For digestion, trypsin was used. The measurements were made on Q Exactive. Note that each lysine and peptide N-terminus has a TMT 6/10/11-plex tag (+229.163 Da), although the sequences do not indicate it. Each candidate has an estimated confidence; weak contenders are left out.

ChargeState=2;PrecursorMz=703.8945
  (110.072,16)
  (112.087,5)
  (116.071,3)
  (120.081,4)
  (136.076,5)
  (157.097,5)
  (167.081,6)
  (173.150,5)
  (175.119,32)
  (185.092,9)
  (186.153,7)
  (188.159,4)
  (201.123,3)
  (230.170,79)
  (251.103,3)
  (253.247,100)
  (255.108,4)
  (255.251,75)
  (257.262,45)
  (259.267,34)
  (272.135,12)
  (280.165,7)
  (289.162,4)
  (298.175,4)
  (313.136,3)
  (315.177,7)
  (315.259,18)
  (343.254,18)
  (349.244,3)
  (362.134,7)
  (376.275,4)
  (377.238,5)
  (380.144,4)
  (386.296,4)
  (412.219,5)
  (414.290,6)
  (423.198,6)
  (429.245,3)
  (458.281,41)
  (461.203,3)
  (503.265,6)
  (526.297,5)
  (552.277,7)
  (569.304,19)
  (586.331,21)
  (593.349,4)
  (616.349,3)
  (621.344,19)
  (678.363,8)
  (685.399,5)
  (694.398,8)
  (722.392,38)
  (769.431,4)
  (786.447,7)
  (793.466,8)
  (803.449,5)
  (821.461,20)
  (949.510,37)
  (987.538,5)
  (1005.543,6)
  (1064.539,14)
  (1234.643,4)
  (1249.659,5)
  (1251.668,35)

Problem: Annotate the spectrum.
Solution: [(175.119, "y1"), (289.162, "y2"), (586.331, "y5"), (685.399, "y6"), (786.447, "y7"), (949.510, "y8"), (1064.539, "y9"), (343.254, "b1"), (458.281, "b2"), (621.344, "b3"), (722.392, "b4"), (821.461, "b5"), (1005.543, "b7"), (272.135, "y2-NH3"), (569.304, "y5-NH3"), (803.449, "b5-H2O"), (987.538, "b7-H2O"), (315.259, "a1"), (593.349, "a3"), (694.398, "a4"), (793.466, "a5"), (280.165, "internal-TVP-H2O"), (298.175, "internal-TVP"), (362.134, "internal-DYT-H2O"), (380.144, "internal-DYT"), (412.219, "internal-PSIN"), (112.087, "immonium R-NH3"), (136.076, "immonium Y"), (230.170, "tag ion")]

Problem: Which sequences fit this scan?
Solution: IDYTVPSINR
Certainty: 99%
Close rivals: none

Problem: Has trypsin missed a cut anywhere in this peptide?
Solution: None were missed.

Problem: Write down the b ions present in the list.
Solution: b1, b2, b3, b4, b5 and b7.